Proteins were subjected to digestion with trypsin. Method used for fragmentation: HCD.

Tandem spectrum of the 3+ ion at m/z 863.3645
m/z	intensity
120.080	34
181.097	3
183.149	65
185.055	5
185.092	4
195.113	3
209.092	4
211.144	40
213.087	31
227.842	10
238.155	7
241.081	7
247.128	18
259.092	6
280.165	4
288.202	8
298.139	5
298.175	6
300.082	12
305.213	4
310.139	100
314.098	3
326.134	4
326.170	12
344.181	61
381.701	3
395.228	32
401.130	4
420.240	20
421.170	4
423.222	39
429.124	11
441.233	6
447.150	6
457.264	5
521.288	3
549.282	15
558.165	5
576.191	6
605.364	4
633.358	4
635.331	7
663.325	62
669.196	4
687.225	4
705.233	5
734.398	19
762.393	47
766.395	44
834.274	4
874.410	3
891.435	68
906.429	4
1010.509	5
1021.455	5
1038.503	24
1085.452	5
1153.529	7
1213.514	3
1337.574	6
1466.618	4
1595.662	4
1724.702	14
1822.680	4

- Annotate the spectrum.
  247.128 is y2+ +LD | 344.181 is y3+ +P | 457.264 is y4+ +L | 766.395 is y7+ +PPD | 420.240 is b1+ +(+304.21)-D | 549.282 is b2+ +E | 663.325 is b3+ +N | 762.393 is b4+ +V | 891.435 is b5+ +E | 1038.503 is b6+ +F | 1153.529 is b7+ +D | 1822.680 is b12+ | 326.170 is y3-H2O+ | 874.410 is b5-NH3+ | 1337.574 is b9-H3PO4+ | 1466.618 is b10-H3PO4+ | 1595.662 is b11-H3PO4+ | 1724.702 is b12-H3PO4+ | 521.288 is a2+ | 635.331 is a3+ | 734.398 is a4+ | 1010.509 is a6+ | 183.149 is internal-LP-CO | 185.092 is internal-PD-CO | 195.113 is internal-PP | 211.144 is internal-LP | 213.087 is internal-PD | 241.081 is internal-EE-H2O | 259.092 is internal-EE | 310.139 is internal-PPD | 423.222 is internal-PPDL | 633.358 is internal-PPDLPL | 120.080 is imm F | 305.213 is tag ion

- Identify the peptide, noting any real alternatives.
  (+304.21)-DENVEFDS(+79.97)DEEEPPDLPLD
ID confidence: firm

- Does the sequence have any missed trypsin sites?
  Missed cleavages: none.